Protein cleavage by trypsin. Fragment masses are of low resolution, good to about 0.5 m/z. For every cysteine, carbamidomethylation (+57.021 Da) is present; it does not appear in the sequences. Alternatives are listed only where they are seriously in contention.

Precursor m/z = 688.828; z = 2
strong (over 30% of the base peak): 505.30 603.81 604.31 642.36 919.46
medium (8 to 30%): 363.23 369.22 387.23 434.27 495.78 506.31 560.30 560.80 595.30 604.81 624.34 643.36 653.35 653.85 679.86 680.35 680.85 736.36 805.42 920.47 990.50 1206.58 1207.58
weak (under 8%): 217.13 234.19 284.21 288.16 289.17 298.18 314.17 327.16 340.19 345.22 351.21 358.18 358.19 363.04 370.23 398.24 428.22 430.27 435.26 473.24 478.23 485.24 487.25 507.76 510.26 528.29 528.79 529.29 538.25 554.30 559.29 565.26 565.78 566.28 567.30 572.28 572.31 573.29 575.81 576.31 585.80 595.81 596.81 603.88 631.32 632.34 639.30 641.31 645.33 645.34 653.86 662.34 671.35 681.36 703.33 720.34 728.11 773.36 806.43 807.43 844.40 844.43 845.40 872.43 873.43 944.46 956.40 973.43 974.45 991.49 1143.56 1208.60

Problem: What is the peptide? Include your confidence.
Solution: AVSEANYHAAESK, probability 0.99

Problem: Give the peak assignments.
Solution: 217.13: y2-NH3+ | 234.19: y2+ | 345.22: y3-H2O+ | 363.23: y3+ | 369.22: b4-H2O+ | 387.23: b4+ | 430.27: a5+ | 434.27: y4+ | 435.26: y4+ isotope | 495.78: y9++ | 505.30: y5+ | 506.31: y5+ isotope | 554.30: b6-H2O+ | 560.30: y10++ | 572.28: b6+ | 603.81: y11++ | 624.34: y6-H2O+ | 642.36: y6+ | 643.36: y6+ isotope | 653.35: y12++ | 679.86: precursor-H2O++ | 805.42: y7+ | 806.43: y7+ isotope | 844.43: a8+ | 872.43: b8+ | 873.43: b8+ isotope | 919.46: y8+ | 920.47: y8+ isotope | 973.43: y9-NH3+ | 990.50: y9+ | 991.49: y9+ isotope | 1143.56: b11+ | 1206.58: y11+ | 1207.58: y11+ isotope

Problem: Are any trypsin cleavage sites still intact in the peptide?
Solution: None.